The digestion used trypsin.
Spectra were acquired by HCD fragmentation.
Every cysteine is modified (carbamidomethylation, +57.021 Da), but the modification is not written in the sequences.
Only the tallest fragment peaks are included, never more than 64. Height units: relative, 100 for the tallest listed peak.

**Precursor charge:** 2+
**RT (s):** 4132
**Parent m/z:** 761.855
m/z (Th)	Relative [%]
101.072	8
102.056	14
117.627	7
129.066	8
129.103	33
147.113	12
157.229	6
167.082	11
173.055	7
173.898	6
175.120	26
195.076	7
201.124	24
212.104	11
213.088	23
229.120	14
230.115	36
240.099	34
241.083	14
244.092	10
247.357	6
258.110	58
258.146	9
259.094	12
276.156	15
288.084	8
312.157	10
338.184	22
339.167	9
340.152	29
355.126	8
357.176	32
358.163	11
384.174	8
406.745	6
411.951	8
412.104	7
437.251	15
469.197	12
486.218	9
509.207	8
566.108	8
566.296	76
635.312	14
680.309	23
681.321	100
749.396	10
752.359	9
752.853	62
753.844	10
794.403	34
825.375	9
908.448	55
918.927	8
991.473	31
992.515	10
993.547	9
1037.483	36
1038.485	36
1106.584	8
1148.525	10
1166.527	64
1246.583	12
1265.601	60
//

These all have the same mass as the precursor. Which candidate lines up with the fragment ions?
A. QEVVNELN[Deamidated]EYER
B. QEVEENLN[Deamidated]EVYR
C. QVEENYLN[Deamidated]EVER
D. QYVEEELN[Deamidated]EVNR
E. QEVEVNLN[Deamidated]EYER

B

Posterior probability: 99%
Ions assigned: y5 at 681.32, y4 at 566.30, y9 at 1166.53, precursor-H2O²⁺ at 752.85, y10 at 1265.60, b2 at 258.11, y7 at 908.45, y8 13C at 1038.49, a2 at 230.12, y8 at 1037.48, y6 at 794.40, b2-H2O at 240.10, b3 at 357.18, b3-NH3 at 340.15, y1 at 175.12, internal EV-CO at 201.12, y2 at 338.18, y3 at 437.25, b2-NH3 at 241.08, Imm-E at 102.06, internal EV at 229.12, internal EE at 259.09, b4-NH3 at 469.20, internal EVE at 358.16, y9-H2O at 1148.53, internal EN at 244.09, b4 at 486.22, b7-NH3 at 825.38, b3-H2O at 339.17, a1 at 101.07